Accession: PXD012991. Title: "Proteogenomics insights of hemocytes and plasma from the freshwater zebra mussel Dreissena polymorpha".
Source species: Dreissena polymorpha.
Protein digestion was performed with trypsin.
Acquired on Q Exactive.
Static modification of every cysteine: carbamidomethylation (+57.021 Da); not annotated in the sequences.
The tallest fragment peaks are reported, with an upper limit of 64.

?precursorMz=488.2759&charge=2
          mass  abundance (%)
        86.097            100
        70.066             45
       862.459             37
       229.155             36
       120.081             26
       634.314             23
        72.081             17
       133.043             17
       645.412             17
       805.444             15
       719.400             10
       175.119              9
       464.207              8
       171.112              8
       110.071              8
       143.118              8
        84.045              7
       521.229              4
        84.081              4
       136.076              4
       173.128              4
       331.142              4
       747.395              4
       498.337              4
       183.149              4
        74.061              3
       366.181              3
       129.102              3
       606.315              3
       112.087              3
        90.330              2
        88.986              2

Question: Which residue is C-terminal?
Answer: L/I, that is, leucine or isoleucine.

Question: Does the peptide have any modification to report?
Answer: Modifications to report: none.

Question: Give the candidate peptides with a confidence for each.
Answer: LGCFRIPI
Estimated probability: 99%

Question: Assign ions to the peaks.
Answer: immonium P (70.066), immonium L/I (86.097), immonium R-NH3 (112.087), immonium F (120.081), immonium C(cam) (133.043), a(2)+ (143.118), b(2)+ (171.112), y(2)+ (229.155), b(3)+ (331.142), int(CFR) (464.207), y(4)+ (498.337), int(GCFR) (521.229), a(5)+ (606.315), b(5)+ (634.314), y(5)+ (645.412), a(6)+ (719.400), b(6)+ (747.395), y(6)+ (805.444), y(7)+ (862.459)